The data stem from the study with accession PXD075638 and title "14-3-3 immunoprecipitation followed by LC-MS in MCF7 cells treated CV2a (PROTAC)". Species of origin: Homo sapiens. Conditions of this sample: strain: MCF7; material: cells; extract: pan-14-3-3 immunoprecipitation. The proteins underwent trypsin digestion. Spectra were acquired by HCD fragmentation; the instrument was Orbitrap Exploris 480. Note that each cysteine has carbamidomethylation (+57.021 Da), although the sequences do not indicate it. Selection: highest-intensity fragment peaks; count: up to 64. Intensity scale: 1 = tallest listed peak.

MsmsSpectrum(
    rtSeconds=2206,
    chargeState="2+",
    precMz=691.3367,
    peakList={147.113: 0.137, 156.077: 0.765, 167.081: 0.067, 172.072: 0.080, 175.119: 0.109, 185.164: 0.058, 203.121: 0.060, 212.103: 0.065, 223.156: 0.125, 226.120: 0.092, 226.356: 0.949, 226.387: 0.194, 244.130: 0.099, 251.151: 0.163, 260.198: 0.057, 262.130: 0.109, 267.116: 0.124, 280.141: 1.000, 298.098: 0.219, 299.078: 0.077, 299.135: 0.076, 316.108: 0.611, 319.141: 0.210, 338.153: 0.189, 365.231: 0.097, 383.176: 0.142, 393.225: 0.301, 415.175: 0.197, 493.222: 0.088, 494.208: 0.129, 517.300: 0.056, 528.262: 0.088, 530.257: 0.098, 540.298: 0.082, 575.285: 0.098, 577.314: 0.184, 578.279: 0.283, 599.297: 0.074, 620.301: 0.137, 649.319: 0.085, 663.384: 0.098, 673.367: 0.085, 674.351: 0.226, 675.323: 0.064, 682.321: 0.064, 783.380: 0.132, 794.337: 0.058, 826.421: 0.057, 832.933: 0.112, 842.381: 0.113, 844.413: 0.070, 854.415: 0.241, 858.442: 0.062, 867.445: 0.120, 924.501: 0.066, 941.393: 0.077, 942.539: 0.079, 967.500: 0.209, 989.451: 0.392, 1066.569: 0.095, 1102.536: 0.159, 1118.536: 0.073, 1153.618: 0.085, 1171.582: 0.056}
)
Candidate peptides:
1. AAHIFNEALVCH (confidence 0.99)
Mods: only the fixed ones | Calculated mass: 1380.6609 Da | Precursor error: -1.5 ppm | Explained intensity: 51% | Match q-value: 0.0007 | Protein: Unconventional myosin-Ib (MYO1B, O43795) | Residues whose order the peaks leave open: N6-E7
Fragment matches:
mz,ion
156.077,y1
316.108,y2
415.175,y3
528.262,y4
599.297,y5
842.381,y7
989.451,y8
1102.536,y9
620.301,y10++
280.141,b3
393.225,b4
540.298,b5
783.380,b7
854.415,b8
967.500,b9
1066.569,b10
298.098,y2-H2O
262.130,b3-H2O
365.231,a4
826.421,a8
223.156,int HI-CO
251.151,int HI